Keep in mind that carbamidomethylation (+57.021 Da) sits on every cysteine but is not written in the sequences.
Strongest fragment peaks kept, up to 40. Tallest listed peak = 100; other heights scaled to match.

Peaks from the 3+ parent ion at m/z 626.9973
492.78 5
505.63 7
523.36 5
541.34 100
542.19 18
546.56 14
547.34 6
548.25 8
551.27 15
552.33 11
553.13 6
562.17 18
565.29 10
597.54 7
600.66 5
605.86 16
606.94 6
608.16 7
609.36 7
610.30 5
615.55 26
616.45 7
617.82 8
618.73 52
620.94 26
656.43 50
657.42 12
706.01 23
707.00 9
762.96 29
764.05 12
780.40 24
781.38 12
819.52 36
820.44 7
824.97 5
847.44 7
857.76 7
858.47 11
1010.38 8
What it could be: {"QILNVTEPHDIETIEK": "99%"}
Elemental formula: C82H135N21O29; Calculated monoisotopic mass: 1877.9735 Da; Matched intensity: 51%; Cleavages seen: 8 of 15; Observed mass: 1877.970 Da; Residues the ladder does not order: Q1-I2, D10-K16
Identified fragments:
ion	m/z
y9++	541.34
y11++	656.43
y14++	819.52
y13++	762.96
b7-H2O+	780.40
y12++	706.01
y10++	605.86
b5-NH3+	551.27
b7-H2O+ M+1	781.38
b10-H2O++	565.29
y7+	847.44
y8++	492.78

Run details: The origin of the sample is Magallana gigas. The sample: material: gill mitochondria; extract: phosphoprotein-enriched mitochondrial proteins. The protease used was trypsin. Fragment masses are of low resolution, good to about 0.5 m/z.